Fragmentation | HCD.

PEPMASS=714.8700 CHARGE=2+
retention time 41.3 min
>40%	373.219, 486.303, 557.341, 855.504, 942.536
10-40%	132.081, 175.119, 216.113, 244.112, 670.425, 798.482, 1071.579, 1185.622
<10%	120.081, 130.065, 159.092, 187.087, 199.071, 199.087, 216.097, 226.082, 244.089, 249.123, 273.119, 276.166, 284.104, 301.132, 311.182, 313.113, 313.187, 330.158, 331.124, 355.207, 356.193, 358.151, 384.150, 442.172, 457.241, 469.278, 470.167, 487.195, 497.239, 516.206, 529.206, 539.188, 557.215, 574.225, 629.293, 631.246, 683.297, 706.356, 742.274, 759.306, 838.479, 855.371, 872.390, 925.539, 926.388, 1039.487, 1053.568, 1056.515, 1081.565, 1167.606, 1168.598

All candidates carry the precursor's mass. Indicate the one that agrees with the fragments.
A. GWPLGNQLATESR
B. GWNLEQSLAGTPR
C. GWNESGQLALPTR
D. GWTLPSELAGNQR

GWNESGQLALPTR, choice C.

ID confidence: probable
Matched peaks:
m/z 175.119: y1
m/z 276.166: y2
m/z 373.219: y3
m/z 486.303: y4
m/z 557.341: y5
m/z 670.425: y6
m/z 798.482: y7
m/z 855.504: y8
m/z 942.536: y9
m/z 1071.579: y10
m/z 1185.622: y11
m/z 358.151: b3
m/z 487.195: b4
m/z 574.225: b5
m/z 631.246: b6
m/z 759.306: b7
m/z 872.390: b8
m/z 1056.515: b10
m/z 355.207: y3-H2O
m/z 356.193: y3-NH3
m/z 469.278: y4-NH3
m/z 838.479: y8-NH3
m/z 1053.568: y10-H2O
m/z 1167.606: y11-H2O
m/z 1168.598: y11-NH3
m/z 470.167: b4-NH3
m/z 742.274: b7-NH3
m/z 855.371: b8-NH3
m/z 1039.487: b10-NH3
m/z 216.113: a2
m/z 330.158: a3
m/z 706.356: precursor-NH3 2+
m/z 273.119: internal SGQ
m/z 301.132: internal WN
m/z 313.113: internal NES-H2O
m/z 313.187: internal QLA
m/z 331.124: internal NES
m/z 159.092: imm. W